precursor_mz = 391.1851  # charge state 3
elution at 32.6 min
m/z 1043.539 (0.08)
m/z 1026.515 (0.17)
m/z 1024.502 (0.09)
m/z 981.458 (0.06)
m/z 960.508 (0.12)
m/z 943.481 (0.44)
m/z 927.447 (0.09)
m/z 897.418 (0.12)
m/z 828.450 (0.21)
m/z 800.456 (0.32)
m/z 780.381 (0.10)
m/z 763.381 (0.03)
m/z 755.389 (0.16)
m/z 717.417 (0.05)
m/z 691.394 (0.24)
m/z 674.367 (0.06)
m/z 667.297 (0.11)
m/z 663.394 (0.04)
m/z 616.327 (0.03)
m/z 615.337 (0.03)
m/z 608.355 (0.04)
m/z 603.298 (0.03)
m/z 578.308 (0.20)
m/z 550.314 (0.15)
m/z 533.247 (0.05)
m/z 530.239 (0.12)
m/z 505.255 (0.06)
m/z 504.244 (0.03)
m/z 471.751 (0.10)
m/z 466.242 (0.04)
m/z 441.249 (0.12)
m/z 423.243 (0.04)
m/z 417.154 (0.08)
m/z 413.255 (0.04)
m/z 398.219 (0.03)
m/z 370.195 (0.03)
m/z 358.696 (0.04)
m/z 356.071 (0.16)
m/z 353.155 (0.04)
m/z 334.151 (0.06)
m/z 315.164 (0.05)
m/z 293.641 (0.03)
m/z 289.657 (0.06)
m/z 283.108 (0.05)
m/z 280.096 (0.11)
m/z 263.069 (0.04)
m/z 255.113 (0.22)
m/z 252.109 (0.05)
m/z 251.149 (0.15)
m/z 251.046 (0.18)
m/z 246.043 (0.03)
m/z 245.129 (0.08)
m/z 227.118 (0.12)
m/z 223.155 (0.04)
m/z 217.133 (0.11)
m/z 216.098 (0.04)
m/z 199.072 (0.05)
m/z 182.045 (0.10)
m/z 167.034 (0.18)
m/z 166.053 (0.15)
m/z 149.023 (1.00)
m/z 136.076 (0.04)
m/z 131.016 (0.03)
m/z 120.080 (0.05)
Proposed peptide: M(+15.99)PFLQEDLY
Confidence in the match: 0.90
Mass error: +5.8 ppm
Matched intensity: 9%
Backbone bonds with an ion: 4 of 8
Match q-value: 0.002
Protein's organism: Homo sapiens
Stretches of unproven order: Q5-Y9
Peak annotations:
m/z 1043.539 (0.08) ?
m/z 1026.515 (0.17) ?
m/z 1024.502 (0.09) y8
m/z 981.458 (0.06) ?
m/z 960.508 (0.12) ?
m/z 943.481 (0.44) ?
m/z 927.447 (0.09) y7
m/z 897.418 (0.12) ?
m/z 828.450 (0.21) ?
m/z 800.456 (0.32) ?
m/z 780.381 (0.10) y6
m/z 763.381 (0.03) ?
m/z 755.389 (0.16) ?
m/z 717.417 (0.05) ?
m/z 691.394 (0.24) ?
m/z 674.367 (0.06) ?
m/z 667.297 (0.11) y5
m/z 663.394 (0.04) ?
m/z 616.327 (0.03) ?
m/z 615.337 (0.03) ?
m/z 608.355 (0.04) ?
m/z 603.298 (0.03) ?
m/z 578.308 (0.20) ?
m/z 550.314 (0.15) ?
m/z 533.247 (0.05) ?
m/z 530.239 (0.12) ?
m/z 505.255 (0.06) b4
m/z 504.244 (0.03) ?
m/z 471.751 (0.10) ?
m/z 466.242 (0.04) ?
m/z 441.249 (0.12) b4-64
m/z 423.243 (0.04) ?
m/z 417.154 (0.08) ?
m/z 413.255 (0.04) ?
m/z 398.219 (0.03) ?
m/z 370.195 (0.03) ?
m/z 358.696 (0.04) ?
m/z 356.071 (0.16) ?
m/z 353.155 (0.04) ?
m/z 334.151 (0.06) ?
m/z 315.164 (0.05) ?
m/z 293.641 (0.03) ?
m/z 289.657 (0.06) ?
m/z 283.108 (0.05) ?
m/z 280.096 (0.11) ?
m/z 263.069 (0.04) ?
m/z 255.113 (0.22) ?
m/z 252.109 (0.05) ?
m/z 251.149 (0.15) ?
m/z 251.046 (0.18) ?
m/z 246.043 (0.03) ?
m/z 245.129 (0.08) ?
m/z 227.118 (0.12) ?
m/z 223.155 (0.04) ?
m/z 217.133 (0.11) ?
m/z 216.098 (0.04) ?
m/z 199.072 (0.05) ?
m/z 182.045 (0.10) ?
m/z 167.034 (0.18) ?
m/z 166.053 (0.15) ?
m/z 149.023 (1.00) ?
m/z 136.076 (0.04) immonium Y
m/z 131.016 (0.03) ?
m/z 120.080 (0.05) immonium F

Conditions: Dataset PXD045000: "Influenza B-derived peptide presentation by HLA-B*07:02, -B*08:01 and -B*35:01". Organism of origin: Homo sapiens. Recorded for this sample: strain: C1R.B*35:01; material: B-lymphoblastoid cells; genotype: transfected with HLA-B*35:01; treatment: uninfected; extract: HLA class I peptides immunopurified with W6/32 antibody; fraction: pool 7. No digest: the peptides were measured without adding a protease. The peptides were measured on Q Exactive.